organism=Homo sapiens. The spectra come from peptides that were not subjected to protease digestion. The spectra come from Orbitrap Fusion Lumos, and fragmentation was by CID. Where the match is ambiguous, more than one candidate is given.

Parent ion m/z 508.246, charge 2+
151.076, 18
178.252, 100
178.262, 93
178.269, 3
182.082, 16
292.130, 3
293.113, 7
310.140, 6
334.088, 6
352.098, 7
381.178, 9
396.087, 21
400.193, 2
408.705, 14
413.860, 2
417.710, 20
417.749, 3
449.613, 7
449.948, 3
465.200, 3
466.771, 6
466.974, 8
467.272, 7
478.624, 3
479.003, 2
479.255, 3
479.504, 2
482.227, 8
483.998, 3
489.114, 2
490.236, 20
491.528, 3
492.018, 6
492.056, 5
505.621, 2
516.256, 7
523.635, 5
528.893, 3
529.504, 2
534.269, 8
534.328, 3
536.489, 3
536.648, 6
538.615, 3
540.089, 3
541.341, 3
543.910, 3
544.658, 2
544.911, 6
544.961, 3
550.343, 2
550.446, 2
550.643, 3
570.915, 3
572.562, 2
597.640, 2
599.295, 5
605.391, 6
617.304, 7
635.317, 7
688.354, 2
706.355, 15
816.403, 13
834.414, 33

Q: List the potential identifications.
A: EHGPLTAQY
How sure: confident, 99%

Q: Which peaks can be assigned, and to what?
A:
- 182.082: y(1)
- 292.130: y(2)-H2O
- 293.113: y(2)-NH3
- 310.140: y(2)
- 381.178: y(3)
- 408.705: b(8)-H2O^2+
- 417.710: b(8)^2+
- 465.200: y(4)-NH3
- 482.227: y(4)
- 516.256: b(5)-H2O
- 534.269: b(5)
- 617.304: b(6)-H2O
- 635.317: b(6)
- 706.355: b(7)
- 816.403: b(8)-H2O
- 834.414: b(8)